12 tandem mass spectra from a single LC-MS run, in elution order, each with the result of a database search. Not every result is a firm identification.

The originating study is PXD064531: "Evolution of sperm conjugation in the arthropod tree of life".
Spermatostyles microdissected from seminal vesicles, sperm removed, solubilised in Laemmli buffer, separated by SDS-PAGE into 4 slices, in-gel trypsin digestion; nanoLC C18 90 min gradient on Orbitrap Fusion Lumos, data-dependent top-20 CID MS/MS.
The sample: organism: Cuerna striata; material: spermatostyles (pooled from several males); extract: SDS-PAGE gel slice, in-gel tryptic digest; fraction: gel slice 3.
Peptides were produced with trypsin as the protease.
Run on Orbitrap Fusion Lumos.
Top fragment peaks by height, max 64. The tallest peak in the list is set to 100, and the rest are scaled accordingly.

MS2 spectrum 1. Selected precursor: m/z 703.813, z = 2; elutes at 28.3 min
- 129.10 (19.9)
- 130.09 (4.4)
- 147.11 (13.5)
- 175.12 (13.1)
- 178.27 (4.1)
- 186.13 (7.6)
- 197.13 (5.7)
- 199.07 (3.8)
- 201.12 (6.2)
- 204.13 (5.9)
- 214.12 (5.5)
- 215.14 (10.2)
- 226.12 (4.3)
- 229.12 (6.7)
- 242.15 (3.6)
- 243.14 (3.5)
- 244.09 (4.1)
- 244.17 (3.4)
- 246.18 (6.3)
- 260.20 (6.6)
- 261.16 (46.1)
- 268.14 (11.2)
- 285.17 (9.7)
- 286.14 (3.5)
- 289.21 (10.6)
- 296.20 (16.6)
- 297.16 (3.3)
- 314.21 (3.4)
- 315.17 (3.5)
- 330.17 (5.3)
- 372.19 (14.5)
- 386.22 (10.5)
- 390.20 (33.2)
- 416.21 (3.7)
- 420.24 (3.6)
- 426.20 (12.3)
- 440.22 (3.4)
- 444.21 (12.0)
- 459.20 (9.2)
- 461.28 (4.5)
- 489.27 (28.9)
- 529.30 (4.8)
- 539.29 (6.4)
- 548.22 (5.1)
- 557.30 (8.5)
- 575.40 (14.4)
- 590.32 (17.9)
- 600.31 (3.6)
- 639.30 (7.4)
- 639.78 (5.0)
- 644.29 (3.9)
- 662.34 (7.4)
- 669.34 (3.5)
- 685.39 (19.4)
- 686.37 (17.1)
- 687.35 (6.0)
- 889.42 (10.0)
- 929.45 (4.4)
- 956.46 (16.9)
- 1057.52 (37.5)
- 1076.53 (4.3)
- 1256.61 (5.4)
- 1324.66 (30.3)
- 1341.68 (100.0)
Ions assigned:
ion	m/z
y1	147.11
y2	246.18
y4	420.24
y5	557.30
y8	929.45
y11²⁺	639.30
y1-H2O	129.10
y1-NH3	130.09
y5-H2O	539.29
b2-H2O	199.07
Matches:
1) ESNFDQEHSSVK (confidence 0.90)
Formula: C58H87N17O24
Monoisotopic mass: 1405.6110 Da
Matched intensity: 11%
Protein: Uncharacterized protein (g.40246, A0A1B6GFT0)
Location: 166-177

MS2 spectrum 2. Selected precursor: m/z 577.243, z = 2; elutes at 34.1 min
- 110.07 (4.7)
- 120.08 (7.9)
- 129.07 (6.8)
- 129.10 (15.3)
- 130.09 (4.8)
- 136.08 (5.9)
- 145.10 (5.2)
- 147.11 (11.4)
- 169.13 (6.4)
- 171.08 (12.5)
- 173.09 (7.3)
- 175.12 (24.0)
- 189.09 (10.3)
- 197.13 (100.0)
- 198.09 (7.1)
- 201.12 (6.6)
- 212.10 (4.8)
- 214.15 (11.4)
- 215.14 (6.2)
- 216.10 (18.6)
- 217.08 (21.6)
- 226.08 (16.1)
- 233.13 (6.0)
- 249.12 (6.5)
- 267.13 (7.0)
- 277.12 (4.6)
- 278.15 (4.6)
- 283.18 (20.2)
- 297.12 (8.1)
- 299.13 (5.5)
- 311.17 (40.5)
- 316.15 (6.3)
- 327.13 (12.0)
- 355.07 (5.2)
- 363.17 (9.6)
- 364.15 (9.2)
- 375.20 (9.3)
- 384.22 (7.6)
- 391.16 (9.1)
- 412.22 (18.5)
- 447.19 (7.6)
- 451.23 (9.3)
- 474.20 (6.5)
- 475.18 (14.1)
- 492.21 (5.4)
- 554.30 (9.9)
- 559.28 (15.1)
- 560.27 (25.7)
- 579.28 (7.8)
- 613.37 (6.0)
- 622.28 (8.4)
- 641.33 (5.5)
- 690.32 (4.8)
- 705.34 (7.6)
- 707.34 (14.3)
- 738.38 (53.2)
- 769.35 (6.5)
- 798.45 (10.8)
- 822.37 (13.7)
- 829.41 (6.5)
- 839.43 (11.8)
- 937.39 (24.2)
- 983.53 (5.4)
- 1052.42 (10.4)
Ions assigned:
ion	m/z
y1	175.12
y3	451.23
y4	579.28
y5	707.34
y6	822.37
y7	937.39
y8	1052.42
b2	217.08
y5-NH3	690.32
a2	189.09
immonium F	120.08
Matches:
1) TDDDQQFER (confidence 0.99)
Formula: C46H68N14O21
Monoisotopic mass: 1152.4683 Da
Matched intensity: 19%

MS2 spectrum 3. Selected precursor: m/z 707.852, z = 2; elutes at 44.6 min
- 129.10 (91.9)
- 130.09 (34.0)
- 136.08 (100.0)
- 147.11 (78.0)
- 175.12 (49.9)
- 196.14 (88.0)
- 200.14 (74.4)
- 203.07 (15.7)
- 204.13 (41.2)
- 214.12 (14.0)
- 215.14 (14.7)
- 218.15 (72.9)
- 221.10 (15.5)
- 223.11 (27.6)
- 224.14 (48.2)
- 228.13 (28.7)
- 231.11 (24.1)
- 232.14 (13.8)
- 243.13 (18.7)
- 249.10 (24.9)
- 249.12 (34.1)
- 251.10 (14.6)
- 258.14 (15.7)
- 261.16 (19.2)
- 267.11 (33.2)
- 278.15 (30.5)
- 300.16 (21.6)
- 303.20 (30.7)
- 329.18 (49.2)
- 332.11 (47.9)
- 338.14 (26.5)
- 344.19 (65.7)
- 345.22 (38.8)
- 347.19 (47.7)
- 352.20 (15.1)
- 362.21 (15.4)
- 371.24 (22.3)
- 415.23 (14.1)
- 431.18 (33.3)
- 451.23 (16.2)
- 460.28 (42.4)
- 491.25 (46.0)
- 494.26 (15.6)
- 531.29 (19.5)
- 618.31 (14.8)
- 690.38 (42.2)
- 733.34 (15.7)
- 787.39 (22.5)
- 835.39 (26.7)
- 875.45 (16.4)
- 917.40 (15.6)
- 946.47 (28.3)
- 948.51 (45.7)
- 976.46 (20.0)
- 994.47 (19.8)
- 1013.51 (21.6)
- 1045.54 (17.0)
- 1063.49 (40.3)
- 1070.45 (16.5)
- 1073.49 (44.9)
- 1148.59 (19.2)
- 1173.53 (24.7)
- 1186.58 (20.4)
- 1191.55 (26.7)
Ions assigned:
ion	m/z
y1	147.11
y3	303.20
y7²⁺	362.21
y9	948.51
y11	1148.59
b2	267.11
b3	338.14
y1-H2O	129.10
y1-NH3	130.09
b2-H2O	249.10
immonium Y	136.08
Matches:
1) EHAEPQSYGLGVK (confidence 0.99)
Formula: C62H95N17O21
Monoisotopic mass: 1413.6888 Da
Matched intensity: 24%
Protein: Electron transfer flavoprotein-ubiquinone oxidoreductase (g.41832, A0A1B6F0H2)
Location: 261-273

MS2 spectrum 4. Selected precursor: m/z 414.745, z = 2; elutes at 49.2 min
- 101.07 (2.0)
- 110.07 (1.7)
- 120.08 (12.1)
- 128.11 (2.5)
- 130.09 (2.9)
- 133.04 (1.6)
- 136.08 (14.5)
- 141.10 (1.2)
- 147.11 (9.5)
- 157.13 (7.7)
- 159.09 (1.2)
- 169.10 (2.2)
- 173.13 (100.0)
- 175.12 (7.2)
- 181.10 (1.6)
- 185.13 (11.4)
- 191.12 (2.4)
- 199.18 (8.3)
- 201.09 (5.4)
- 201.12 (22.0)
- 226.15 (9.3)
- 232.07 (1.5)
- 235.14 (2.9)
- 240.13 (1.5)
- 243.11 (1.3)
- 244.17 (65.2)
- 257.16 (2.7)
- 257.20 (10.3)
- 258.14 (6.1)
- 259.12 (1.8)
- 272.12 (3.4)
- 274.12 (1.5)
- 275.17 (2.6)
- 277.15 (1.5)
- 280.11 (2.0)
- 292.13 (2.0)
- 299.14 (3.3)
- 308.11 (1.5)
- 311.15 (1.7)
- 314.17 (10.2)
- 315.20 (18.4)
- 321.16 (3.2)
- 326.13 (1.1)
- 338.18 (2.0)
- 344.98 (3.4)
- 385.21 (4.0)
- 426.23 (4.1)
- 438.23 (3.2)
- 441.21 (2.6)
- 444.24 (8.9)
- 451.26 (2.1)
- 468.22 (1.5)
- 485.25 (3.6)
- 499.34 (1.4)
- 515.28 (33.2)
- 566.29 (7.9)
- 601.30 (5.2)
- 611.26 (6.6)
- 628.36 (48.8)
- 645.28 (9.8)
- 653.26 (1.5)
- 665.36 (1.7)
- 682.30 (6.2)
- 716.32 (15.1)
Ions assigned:
ion	m/z
y1	147.11
y2	244.17
y3	315.20
y4	444.24
y5	515.28
y5²⁺	258.14
y6	628.36
b2	201.12
y1-NH3	130.09
y2-H2O	226.15
y4-H2O	426.23
a2	173.13
AP-CO internal	141.10
LA-CO internal	157.13
AP internal	169.10
LA internal	185.13
AE internal	201.09
AEA internal	272.12
LAE internal	314.17
LAEA internal	385.21
Matches:
1) SLLAEAPK (confidence 0.99)
Formula: C37H65N9O12
Monoisotopic mass: 827.4753 Da
Matched intensity: 69%
Protein: Peptidase M13 C-terminal domain-containing protein (g.26127, A0A1B6EU82)
Location: 29-36

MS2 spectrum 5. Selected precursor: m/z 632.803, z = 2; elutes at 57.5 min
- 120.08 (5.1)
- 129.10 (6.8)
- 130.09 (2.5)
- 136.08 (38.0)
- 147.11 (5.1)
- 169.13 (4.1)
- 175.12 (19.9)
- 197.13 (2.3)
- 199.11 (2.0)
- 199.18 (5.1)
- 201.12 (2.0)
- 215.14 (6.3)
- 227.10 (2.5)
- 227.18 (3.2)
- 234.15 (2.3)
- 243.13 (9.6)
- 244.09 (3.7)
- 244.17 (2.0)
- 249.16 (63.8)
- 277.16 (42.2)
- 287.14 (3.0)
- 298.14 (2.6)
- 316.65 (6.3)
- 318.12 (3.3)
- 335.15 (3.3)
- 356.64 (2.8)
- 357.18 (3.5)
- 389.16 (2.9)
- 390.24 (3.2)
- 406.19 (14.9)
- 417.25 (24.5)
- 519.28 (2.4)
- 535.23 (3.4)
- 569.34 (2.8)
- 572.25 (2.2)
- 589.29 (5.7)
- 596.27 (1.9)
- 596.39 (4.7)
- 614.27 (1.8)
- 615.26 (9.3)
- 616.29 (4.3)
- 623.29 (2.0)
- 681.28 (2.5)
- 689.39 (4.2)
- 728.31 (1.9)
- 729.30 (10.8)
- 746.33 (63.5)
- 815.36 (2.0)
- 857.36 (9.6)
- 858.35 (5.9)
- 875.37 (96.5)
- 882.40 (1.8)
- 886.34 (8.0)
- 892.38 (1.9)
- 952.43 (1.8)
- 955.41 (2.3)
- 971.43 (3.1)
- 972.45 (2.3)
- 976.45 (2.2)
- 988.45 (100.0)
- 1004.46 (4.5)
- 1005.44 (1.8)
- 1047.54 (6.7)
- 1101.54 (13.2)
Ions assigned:
ion	m/z
y1	175.12
y2	335.15
y3	406.19
y4	535.23
y5²⁺	316.65
y6	746.33
y7	875.37
y8	988.45
y9	1101.54
b2	277.16
b3	390.24
b4	519.28
y2-NH3	318.12
y3-NH3	389.16
y5-H2O	614.27
y5-NH3	615.26
y6-H2O	728.31
y6-NH3	729.30
y7-H2O	857.36
y7-NH3	858.35
y8-NH3	971.43
a2	249.16
PE-CO internal	199.11
LI-CO internal	199.18
IE-CO internal	215.14
PE internal	227.10
LI internal	227.18
IE internal	243.13
EN internal	244.09
PEA internal	298.14
IEN internal	357.18
immonium Y	136.08
Matches:
1) YLIENPEAC[Carbamidomethyl]R (confidence 0.99)
Formula: C54H85N15O18S
Monoisotopic mass: 1263.5918 Da
Matched intensity: 81%
Protein: Hcy-binding domain-containing protein (g.17143, A0A1B6GB51)
Location: 33-42

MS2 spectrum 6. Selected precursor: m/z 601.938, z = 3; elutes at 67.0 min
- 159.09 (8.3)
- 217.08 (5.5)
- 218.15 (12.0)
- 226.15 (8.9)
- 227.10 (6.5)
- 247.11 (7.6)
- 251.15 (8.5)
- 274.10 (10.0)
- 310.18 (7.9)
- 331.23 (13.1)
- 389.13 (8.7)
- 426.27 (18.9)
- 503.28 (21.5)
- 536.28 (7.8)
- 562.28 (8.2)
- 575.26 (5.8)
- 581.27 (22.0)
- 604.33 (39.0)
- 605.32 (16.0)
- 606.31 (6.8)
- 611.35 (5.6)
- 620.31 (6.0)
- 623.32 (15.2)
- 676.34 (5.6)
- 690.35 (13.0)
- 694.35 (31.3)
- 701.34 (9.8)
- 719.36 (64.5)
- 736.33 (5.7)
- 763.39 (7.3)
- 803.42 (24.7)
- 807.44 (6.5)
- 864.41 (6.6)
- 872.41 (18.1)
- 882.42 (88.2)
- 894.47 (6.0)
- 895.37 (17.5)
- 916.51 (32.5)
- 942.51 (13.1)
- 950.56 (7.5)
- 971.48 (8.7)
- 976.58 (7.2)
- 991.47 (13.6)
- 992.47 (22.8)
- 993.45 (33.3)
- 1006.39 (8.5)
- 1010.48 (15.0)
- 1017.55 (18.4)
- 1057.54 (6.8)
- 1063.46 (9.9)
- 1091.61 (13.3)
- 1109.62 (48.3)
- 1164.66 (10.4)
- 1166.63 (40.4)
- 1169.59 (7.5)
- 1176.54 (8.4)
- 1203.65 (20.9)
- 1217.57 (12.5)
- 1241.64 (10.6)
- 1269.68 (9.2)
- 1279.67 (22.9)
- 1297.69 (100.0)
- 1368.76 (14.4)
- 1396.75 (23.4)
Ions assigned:
ion	m/z
y2	310.18
y4	620.31
y6	895.37
b2	251.15
b5	536.28
b6	623.32
b7	694.35
y7-NH3	1006.39
b7-H2O	676.34
Matches:
1) HLLGDSASQC[Carbamidomethyl]DYFYK (confidence 0.90)
Formula: C80H114N20O26S
Monoisotopic mass: 1802.7934 Da
Matched intensity: 10%
Protein: Cytochrome c oxidase subunit (g.17823, A0A1B6GZV4)
Location: 87-101
Apparently also in the isolation window: KPTVKPELTDMGVQYDTGDLAK [z=4] - y2 218.15, b2 226.15, y3 331.23, b4 426.27, y5 503.28, y6 604.33, y7 719.36, y8 882.42, y9 1010.48, b10 1109.62, b12 1297.69, b13 1396.75

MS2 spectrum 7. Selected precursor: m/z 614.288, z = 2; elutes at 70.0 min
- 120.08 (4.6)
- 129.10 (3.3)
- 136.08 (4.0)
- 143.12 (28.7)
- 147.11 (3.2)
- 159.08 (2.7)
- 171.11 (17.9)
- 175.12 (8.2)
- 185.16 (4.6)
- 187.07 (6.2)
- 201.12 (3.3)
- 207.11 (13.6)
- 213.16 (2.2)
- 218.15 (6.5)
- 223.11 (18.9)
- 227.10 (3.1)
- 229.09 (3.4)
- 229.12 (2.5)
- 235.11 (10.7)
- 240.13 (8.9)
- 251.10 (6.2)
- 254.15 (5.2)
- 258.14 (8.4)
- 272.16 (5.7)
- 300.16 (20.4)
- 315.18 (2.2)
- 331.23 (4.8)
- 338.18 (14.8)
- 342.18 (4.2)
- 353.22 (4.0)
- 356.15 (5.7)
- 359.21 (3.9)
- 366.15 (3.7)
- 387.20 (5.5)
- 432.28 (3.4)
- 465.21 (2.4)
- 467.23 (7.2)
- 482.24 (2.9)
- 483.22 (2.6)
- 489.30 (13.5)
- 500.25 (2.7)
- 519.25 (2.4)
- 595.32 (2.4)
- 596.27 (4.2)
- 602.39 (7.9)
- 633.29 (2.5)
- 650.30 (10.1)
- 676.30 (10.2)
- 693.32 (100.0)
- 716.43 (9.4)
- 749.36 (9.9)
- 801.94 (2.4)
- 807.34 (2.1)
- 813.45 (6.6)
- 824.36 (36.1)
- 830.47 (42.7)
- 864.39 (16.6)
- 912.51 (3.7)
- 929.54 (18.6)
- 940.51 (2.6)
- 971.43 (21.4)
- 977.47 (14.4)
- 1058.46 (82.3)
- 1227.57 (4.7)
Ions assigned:
ion	m/z
y1	175.12
y4	519.25
y5	650.30
y6	749.36
y7	864.39
y8	977.47
b2	251.10
a2	223.11
precursor	1227.57
immonium Y	136.08
Matches:
1) SYLDVMEQSR (confidence 0.90)
Formula: C51H82N14O19S
Monoisotopic mass: 1226.5601 Da
Matched intensity: 14%
Protein: EFHB C-terminal EF-hand domain-containing protein (g.33880, A0A1B6GJ81)
Location: 153-162
Apparently also in the isolation window: ADLVNNLGTIAK [z=2] - y1 147.11, b2 187.07, y2 218.15, b3 300.16, y3 331.23, y4 432.28, y5 489.30, y6 602.39, y7 716.43, y8 830.47, y9 929.54

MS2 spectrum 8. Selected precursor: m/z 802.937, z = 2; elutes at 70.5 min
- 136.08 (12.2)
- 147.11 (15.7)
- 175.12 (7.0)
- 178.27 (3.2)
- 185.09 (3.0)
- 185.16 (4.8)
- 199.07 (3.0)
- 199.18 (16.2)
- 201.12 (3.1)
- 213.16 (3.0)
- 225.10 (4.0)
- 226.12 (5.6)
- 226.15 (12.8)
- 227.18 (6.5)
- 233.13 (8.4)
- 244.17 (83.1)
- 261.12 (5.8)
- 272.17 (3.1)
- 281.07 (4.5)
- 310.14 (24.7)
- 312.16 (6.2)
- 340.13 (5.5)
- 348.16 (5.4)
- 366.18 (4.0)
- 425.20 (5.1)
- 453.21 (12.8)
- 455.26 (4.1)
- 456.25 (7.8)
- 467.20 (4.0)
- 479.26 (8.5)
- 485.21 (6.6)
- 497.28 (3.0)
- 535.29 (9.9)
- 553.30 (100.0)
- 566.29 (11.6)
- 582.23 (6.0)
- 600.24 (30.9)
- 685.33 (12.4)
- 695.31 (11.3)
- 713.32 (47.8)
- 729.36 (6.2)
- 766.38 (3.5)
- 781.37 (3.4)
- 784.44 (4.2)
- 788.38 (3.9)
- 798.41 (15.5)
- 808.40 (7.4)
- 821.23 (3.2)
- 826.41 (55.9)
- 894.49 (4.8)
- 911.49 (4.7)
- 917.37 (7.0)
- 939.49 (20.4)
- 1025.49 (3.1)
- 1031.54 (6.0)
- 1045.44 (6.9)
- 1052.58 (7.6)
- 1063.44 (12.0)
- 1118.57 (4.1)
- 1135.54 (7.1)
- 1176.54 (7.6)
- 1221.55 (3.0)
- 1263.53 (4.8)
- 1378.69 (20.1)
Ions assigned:
ion	m/z
y1	147.11
y2	244.17
y4	456.25
y5	553.30
y8	894.49
y9	1031.54
y12	1378.69
b2	227.18
b7	826.41
b8	939.49
b9	1052.58
y2-H2O	226.15
y5-H2O	535.29
b7-H2O	808.40
a2	199.18
a8	911.49
SH internal	225.10
PY-CO internal	233.13
PY internal	261.12
PPD internal	310.14
SHD internal	340.13
PYS internal	348.16
HDL internal	366.18
SHDL internal	453.21
HDLI internal	479.26
PYSH internal	485.21
PYSHD internal	600.24
PYSHDL internal	713.32
immonium Y	136.08
Matches:
1) ILPYSHDLIPPDPK (confidence 0.99)
Formula: C76H117N17O21
Monoisotopic mass: 1603.8610 Da
Matched intensity: 74%
Protein: Radial spoke head 1 homolog (g.18196, A0A1B6FDP7)
Location: 224-237

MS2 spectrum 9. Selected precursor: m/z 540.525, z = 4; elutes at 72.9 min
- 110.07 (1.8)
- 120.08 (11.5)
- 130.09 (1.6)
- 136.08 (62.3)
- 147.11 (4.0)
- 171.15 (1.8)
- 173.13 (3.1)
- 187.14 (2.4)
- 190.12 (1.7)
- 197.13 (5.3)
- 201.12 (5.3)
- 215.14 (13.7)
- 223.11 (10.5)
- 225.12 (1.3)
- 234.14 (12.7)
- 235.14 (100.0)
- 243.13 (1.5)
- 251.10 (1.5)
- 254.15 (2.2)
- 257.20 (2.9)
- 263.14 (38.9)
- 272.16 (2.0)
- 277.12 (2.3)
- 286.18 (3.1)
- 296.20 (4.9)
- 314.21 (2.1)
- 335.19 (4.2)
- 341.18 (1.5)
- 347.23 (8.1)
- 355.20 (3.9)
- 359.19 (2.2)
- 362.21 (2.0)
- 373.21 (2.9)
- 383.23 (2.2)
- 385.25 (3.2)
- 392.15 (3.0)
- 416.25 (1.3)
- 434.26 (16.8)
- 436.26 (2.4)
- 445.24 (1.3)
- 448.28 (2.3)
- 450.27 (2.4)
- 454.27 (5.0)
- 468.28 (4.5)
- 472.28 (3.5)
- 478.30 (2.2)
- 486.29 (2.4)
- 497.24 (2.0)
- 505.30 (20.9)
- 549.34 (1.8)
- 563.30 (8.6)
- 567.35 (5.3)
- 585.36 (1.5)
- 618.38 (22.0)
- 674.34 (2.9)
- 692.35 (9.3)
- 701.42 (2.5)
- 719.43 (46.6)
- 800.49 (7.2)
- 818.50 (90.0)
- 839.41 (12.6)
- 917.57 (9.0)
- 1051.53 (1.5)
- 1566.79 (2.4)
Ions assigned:
ion	m/z
y1	147.11
y9	1051.53
y14	1566.79
b2	251.10
y1-NH3	130.09
y15-NH3²⁺	839.41
a2	223.11
immonium H	110.07
immonium F	120.08
immonium Y	136.08
Matches:
1) SYLTQLGAHHVLTEGEFEK (confidence 0.60)
Apparently also in the isolation window: YVVTLASLSK [z=2] - y2 234.14, b2 263.14, y3 347.23, b3 362.21, y4 434.26, y5 505.30, y6 618.38, y7 719.43, y8 818.50, y9 917.57

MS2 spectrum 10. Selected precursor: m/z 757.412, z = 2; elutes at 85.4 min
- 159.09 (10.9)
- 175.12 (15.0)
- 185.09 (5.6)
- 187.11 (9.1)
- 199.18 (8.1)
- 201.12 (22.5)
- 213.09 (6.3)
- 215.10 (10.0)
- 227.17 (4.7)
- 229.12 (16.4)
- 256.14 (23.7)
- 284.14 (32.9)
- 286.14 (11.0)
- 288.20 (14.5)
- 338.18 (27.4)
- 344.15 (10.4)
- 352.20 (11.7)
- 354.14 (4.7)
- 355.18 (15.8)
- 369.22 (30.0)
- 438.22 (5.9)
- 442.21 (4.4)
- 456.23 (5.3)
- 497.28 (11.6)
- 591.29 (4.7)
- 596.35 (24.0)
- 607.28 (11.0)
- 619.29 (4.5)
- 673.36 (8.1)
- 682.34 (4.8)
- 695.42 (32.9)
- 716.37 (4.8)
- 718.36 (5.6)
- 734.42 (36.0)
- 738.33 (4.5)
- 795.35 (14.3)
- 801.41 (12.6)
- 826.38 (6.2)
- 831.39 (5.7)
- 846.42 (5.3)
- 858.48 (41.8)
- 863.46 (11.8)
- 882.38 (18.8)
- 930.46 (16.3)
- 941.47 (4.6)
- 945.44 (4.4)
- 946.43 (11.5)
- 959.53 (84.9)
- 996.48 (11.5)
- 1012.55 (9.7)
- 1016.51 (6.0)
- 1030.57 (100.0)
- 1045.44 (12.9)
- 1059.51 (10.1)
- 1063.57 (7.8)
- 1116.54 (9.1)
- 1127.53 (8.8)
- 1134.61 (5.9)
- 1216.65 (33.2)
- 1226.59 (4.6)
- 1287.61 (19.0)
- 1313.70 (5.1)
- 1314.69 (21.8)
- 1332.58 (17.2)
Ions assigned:
ion	m/z
y1	175.12
y3	369.22
y4	497.28
y5	596.35
y6	695.42
y7	858.48
y8	959.53
y9	1030.57
y10	1216.65
y11	1313.70
b2	201.12
y3-NH3	352.20
y9-H2O	1012.55
SP internal	185.09
PW-CO internal	256.14
PW internal	284.14
PWA internal	355.18
SPWA internal	442.21
PWAT internal	456.23
PWATY internal	619.29
PWATYV internal	718.36
immonium W	159.09
Matches:
1) LSPWATYVVQPPR (confidence 0.99)
Formula: C72H108N18O18
Monoisotopic mass: 1512.8089 Da
Matched intensity: 54%
Protein: 1,4-alpha-glucan branching enzyme (g.36444, A0A1B6GZP8)
Location: 147-159
Apparently also in the isolation window: LLGNWEQAAQDLR [z=2] - b2 227.17, y2 288.20, y6 673.36, y8 930.46, y9 1116.54, y11 1287.61

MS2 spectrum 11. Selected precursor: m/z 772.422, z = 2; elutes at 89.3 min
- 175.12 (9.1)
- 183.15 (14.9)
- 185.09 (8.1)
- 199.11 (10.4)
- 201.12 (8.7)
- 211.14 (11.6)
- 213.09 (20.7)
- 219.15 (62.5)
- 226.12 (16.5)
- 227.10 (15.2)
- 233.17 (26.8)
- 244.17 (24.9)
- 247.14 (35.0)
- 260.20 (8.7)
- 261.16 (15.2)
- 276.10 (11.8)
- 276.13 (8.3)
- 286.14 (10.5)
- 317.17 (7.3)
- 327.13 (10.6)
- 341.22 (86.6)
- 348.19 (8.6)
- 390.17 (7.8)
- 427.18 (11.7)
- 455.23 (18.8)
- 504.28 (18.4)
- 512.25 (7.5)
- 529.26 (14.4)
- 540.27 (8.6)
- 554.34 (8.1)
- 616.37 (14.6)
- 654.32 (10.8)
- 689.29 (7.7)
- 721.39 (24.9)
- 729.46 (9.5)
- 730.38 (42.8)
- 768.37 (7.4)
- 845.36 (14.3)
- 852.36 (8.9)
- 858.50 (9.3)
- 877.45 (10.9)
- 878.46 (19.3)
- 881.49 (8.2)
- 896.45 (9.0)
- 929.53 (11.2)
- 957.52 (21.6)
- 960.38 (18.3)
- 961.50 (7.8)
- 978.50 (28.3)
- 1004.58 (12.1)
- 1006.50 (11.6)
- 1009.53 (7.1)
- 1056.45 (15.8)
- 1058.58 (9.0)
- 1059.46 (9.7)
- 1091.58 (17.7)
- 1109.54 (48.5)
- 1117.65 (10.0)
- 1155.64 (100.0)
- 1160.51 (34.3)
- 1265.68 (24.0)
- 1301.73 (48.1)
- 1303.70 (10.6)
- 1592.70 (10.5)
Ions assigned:
ion	m/z
y2	260.20
y5	616.37
y6	729.46
y7	858.50
y8	929.53
y9	1058.58
y10	1155.64
b2	261.16
y11-H2O	1265.68
a2	233.17
Matches:
1) LFQPEAEINLELK (confidence 0.99)
Formula: C71H114N16O22
Monoisotopic mass: 1542.8294 Da
Matched intensity: 19%
Apparently also in the isolation window: FVTPDPDNKPLITFPEYPPK [z=3] - y2 244.17, b2 247.14, y3 341.22, b3 348.19, y4 504.28, y6 730.38, y7 877.45, y8 978.50, y9 1091.58

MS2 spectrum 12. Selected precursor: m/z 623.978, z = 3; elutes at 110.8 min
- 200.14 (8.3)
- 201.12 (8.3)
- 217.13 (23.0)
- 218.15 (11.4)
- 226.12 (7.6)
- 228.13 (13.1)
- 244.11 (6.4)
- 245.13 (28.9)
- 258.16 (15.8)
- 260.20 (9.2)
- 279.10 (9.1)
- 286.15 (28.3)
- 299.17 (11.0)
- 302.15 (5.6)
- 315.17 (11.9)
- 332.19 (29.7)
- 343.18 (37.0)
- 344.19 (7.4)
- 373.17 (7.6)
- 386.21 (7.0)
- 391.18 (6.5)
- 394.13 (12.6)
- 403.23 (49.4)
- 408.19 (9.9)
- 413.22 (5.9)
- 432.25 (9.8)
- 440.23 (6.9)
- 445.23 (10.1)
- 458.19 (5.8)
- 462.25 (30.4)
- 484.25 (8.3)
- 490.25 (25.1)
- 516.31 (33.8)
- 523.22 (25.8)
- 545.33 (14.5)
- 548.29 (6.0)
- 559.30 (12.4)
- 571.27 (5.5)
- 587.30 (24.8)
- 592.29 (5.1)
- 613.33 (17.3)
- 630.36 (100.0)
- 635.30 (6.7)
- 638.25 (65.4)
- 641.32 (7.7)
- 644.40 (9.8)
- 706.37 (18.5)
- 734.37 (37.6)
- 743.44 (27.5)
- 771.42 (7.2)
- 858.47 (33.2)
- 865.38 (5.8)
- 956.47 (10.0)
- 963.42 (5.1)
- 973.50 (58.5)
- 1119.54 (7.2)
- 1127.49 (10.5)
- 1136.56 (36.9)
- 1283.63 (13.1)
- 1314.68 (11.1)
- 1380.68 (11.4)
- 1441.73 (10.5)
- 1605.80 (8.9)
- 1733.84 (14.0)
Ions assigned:
ion	m/z
y2	218.15
y3	332.19
y4	403.23
y5	516.31
y6	630.36
y7	743.44
y8	858.47
y9	973.50
y10	1136.56
y11	1283.63
y12	1380.68
b2	286.15
b3	343.18
b4	490.25
b5	587.30
b6	734.37
b9	1127.49
y2-H2O	200.14
y2-NH3	201.12
y3-NH3	315.17
y4-NH3	386.21
y6-NH3	613.33
y9-NH3	956.47
y10-NH3	1119.54
a2	258.16
a4	462.25
a5	559.30
a6	706.37
FP-CO internal	217.13
IN internal	228.13
WG internal	244.11
FP internal	245.13
YD internal	279.10
NLA internal	299.17
GFP internal	302.15
WGF internal	391.18
YDD internal	394.13
PFY internal	408.19
NLAN internal	413.22
DDIN internal	458.19
PFYD internal	523.22
PFYDD internal	638.25
Matches:
1) VWGFPFYDDINLANAK (confidence 0.99)
Formula: C90H124N20O24
Monoisotopic mass: 1868.9097 Da
Matched intensity: 84%
Protein: Cytosol aminopeptidase domain-containing protein (g.27273, A0A1B6GLC1)
Location: 341-356